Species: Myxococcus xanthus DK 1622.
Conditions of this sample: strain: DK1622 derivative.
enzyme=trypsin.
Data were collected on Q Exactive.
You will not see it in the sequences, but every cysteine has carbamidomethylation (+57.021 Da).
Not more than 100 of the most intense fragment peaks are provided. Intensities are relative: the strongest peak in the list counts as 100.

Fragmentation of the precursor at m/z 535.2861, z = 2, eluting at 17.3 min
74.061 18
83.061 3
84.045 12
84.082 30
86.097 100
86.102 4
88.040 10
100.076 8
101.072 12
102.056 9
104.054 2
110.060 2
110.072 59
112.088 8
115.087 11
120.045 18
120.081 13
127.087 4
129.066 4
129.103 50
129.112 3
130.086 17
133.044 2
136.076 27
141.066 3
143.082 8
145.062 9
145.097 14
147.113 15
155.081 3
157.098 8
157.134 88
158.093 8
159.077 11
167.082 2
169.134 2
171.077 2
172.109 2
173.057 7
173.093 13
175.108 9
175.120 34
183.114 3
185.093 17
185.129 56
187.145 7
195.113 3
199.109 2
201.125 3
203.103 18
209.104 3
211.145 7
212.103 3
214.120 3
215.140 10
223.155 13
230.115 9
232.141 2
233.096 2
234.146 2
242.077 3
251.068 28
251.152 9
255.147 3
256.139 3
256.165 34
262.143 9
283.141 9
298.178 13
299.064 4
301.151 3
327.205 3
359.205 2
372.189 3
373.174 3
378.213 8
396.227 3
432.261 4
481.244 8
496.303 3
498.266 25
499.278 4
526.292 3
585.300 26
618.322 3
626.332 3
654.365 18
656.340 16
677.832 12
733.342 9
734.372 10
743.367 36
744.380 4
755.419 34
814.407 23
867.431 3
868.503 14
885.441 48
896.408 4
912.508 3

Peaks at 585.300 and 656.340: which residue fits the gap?
Delta = 71.040; match: alanine (A) (residue mass 71.037).

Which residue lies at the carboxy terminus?
R, arginine.

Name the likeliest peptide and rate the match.
AIAASASPPER
Assignment confidence: 99%

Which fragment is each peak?
imm E-H2O = 84.045, imm L/I = 86.097, imm E = 102.056, imm R-NH3 = 112.088, internal-AA-CO = 115.087, internal-AS-H2O = 141.066, internal-AA = 143.082, internal-SP-CO = 157.098, a2 = 157.134, y1-NH3 = 158.093, internal-AS = 159.077, internal-SP-H2O = 167.082, y1 = 175.120, internal-SP = 185.093, b2 = 185.129, internal-PP = 195.113, internal-AAS-H2O = 212.103, internal-AAS = 230.115, b3 = 256.165, internal-AASA = 301.151, b4 = 327.205, y7(2+) = 372.189, b5-H2O = 396.227, y4-NH3 = 481.244, y4 = 498.266, y5 = 585.300, y6 = 656.340, y7 = 743.367, y8 = 814.407, y9-H2O = 867.431, y9 = 885.441

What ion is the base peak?
m/z 86.097 is identified as imm L/I, representing the immonium ion of leucine or isoleucine.

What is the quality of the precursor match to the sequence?
+1.2 ppm, based on a calculated m/z of 535.2855.